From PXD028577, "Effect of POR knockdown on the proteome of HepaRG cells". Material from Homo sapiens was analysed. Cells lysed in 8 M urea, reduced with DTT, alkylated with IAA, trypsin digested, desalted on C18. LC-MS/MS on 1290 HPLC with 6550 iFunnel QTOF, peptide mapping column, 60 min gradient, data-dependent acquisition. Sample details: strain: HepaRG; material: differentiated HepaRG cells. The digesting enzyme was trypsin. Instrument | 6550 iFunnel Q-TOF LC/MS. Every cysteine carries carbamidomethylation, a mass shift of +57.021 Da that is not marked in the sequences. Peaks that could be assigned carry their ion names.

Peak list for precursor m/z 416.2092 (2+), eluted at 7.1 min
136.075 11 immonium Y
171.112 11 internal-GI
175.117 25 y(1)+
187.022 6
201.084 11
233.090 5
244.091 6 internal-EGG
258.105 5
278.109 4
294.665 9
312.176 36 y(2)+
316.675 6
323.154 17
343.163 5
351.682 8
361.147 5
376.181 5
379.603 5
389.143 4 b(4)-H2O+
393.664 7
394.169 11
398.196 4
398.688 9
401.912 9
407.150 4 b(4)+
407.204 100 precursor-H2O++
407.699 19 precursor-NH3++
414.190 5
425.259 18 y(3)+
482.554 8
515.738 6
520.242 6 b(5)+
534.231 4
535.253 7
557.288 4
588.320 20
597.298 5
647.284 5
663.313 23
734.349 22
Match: YEGGIHR, 35%
Measured neutral mass: 830.404 Da